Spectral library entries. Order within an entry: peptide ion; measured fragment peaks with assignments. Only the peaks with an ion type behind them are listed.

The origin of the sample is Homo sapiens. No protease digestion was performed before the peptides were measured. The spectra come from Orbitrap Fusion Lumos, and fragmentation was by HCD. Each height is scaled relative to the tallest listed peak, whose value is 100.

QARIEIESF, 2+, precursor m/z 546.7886
120.081   34 Imm-F, 166.086   66 y1, 199.071   5 int ES-H2O,
215.139   3 int IE-CO, 217.082   4 int ES, 235.108   8 y2-H2O,
243.134   4 int IE, 253.118   58 y2, 290.664   5 b5-H2O^2,
299.669   5 b5^2, 347.206   3 b6-H2O^2, 356.207   4 b3,
364.150   4 y3-H2O, 411.727   16 b7-H2O^2, 420.734   3 b7^2,
452.260   3 b4-NH3, 455.243   9 b8-H2O^2, 537.783   10 parent-H2O^2,
570.338   4 a5, 581.304   14 b5-NH3, 598.332   39 b5,
683.421   7 a6, 693.409   3 b6-H2O, 694.389   13 b6-NH3,
711.416   37 b6, 812.463   21 a7, 822.446   7 b7-H2O,
823.434   18 b7-NH3, 840.458   100 b7, 893.474   4 y7,
899.495   9 a8, 909.480   15 b8-H2O, 927.489   33 b8
Estimated probability: 99%

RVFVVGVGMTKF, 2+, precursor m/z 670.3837
120.081   13 Imm-F, 166.086   5 y1, 212.139   13 int TK-H2O,
230.150   58 int TK, 277.155   8 y2-NH3, 290.117   5 int GMT,
294.181   42 y2, 395.229   15 y3, 403.246   4 b3,
407.750   8 b8^2, 474.319   4 a4, 502.313   11 b4,
523.796   6 b10^2, 573.387   8 a5, 578.836   15 b11-H2O^2,
583.293   12 y5, 601.382   23 b5, 658.405   19 b6,
661.378   18 parent-H2O^2, 729.477   22 a7, 739.380   6 y7,
757.472   40 b7, 814.494   55 b8, 838.453   5 y8,
917.540   46 a9, 945.534   88 b9, 1018.587   59 a10,
1028.571   18 b10-H2O, 1046.582   100 b10, 1174.676   4 b11
Estimated probability: 99%

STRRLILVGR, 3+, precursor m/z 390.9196
112.087   8 Imm-R-NH3, 158.093   11 y1-NH3, 161.092   6 a2,
175.119   26 y1, 215.114   13 y2-NH3, 232.140   26 y2,
242.635   7 b4-NH3^2, 251.148   29 b4^2, 299.177   10 b5-NH3^2,
314.182   5 y3-NH3, 331.209   69 y3, 361.909   5 y9^3,
364.233   6 b6^2, 384.916   12 parent-H2O^3, 385.248   15 parent-NH3^3,
413.785   9 y7^2, 420.775   15 b7^2, 444.293   100 y4,
470.308   9 b8^2, 483.322   21 y8-NH3^2, 484.263   18 b4-NH3,
498.820   13 b9^2, 533.846   29 y9-NH3^2, 557.377   26 y5,
597.347   40 b5-NH3, 670.462   17 y6, 710.431   34 b6-NH3,
823.516   10 b7-NH3
Estimated probability: 99%

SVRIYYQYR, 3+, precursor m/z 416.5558
112.087   7 Imm-R-NH3, 136.076   100 Imm-Y, 158.092   13 y1-NH3,
159.113   29 a2, 175.119   26 y1, 321.155   8 y2-NH3,
338.182   32 y2, 343.208   27 b3, 428.297   9 a4,
433.256   8 int RIY, 448.230   7 y3-H2O, 449.214   25 y3-NH3,
456.293   21 b4, 466.241   44 y3, 522.765   13 y7-NH3^2,
531.280   34 y7^2, 580.814   9 y8^2, 591.362   28 a5,
612.278   8 y4-NH3, 619.357   48 b5, 629.304   33 y4,
754.426   10 a6, 782.418   10 b6
Estimated probability: 99%

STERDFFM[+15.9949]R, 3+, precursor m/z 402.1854
120.081   94 Imm-F, 158.093   8 y1-NH3, 161.092   19 a2,
175.119   62 y1, 189.087   14 b2, 258.156   23 y2-CH4SO,
322.154   11 y2, 405.225   26 y3-CH4SO, 412.214   26 y6-CH4SO^2,
444.212   7 y6^2, 469.223   12 y3, 476.736   100 y7-CH4SO^2,
499.729   8 y7-H2O^2, 508.735   30 y7^2, 527.260   85 y8-CH4SO^2,
552.293   15 y4-CH4SO, 559.258   17 y8^2, 589.256   10 b5,
667.321   23 y5-CH4SO
Estimated probability: 99%